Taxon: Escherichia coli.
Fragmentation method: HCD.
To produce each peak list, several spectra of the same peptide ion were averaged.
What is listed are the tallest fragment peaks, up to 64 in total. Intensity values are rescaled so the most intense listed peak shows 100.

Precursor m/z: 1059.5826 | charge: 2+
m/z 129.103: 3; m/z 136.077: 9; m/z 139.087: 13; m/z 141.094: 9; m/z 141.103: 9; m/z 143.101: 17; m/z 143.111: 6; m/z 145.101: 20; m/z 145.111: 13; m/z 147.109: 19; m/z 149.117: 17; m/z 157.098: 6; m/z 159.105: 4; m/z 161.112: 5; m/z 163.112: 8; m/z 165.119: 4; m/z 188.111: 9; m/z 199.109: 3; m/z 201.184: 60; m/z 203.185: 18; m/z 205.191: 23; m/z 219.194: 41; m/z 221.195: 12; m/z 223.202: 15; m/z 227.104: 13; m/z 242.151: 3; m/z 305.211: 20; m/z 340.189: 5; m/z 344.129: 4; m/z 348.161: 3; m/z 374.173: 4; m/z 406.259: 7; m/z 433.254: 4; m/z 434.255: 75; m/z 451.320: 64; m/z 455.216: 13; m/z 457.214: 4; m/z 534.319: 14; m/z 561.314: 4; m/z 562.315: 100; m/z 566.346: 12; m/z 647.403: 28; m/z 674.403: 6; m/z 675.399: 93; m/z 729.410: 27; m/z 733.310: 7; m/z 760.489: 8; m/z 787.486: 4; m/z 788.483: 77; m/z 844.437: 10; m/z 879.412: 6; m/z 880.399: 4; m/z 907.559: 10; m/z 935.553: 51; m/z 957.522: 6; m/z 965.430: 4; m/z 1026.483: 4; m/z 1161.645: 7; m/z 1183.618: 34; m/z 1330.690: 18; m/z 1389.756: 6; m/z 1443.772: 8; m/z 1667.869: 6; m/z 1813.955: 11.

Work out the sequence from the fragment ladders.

The precursor, m/z 1059.5826 with charge state 2+, has neutral mass 2117.151 Da.

From the C-terminus, the y series, with water plus one proton (19.018) as its origin:
y1 451.320: +432.302 = K(+304.21)
y2 566.346: +115.026 = D
y3 729.410: +163.064 = Y
y4 844.437: +115.027 = D
y5 957.522: +113.085 = L/I
y7 1183.618: +226.096 = a gap that may be E + P (this step gives no order)
y8 1330.690: +147.072 = F
y9 1443.772: +113.082 = L/I
From the last y ion to the whole peptide (MH+): 674.39 = a gap (residues unknown)

Reading the b ions from the N-terminus, with a proton (1.007) as the start:
b1 434.255: +433.248 = E with the terminal +304.21
b2 562.315: +128.060 = Q
b3 675.399: +113.084 = L/I
b4 788.483: +113.084 = L/I
b5 935.553: +147.070 = F
b7 1161.645: +226.092 = a gap that may be E + P (this step gives no order)
b9 1389.756: +228.111 = a gap that may be D + L/I, or E + V, or M + P (this step gives no order)
Last b ion to whole peptide (MH+, less water): 710.39 = a gap (residues unknown)

These steps get as far as [+304.2054]-EQLLF[226.092 Da]LDYDK[+304.2054], leaving the gaps open. L = Leu or Ile.

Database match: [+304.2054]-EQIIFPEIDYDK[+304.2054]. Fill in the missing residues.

226.092 Da is PE, whose residues add up to 226.095.
The whole peptide comes to 2117.151 Da, against 2117.151 measured.

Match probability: 0.99
Peak identities:
136.077 → imm(Y)
199.109 → internal PE-28
227.104 → internal PE
242.151 → internal QI
305.211 → whole tag
340.189 → internal PEI
374.173 → internal FPE
406.259 → a1
434.255 → b1
451.320 → y1
455.216 → internal PEID
534.319 → a2
562.315 → b2
566.346 → y2
647.403 → a3
675.399 → b3
729.410 → y3
733.310 → internal PEIDYD
760.489 → a4
788.483 → b4
844.437 → y4
907.559 → a5
935.553 → b5
957.522 → y5
1161.645 → b7
1183.618 → y7
1330.690 → y8
1389.756 → b9
1443.772 → y9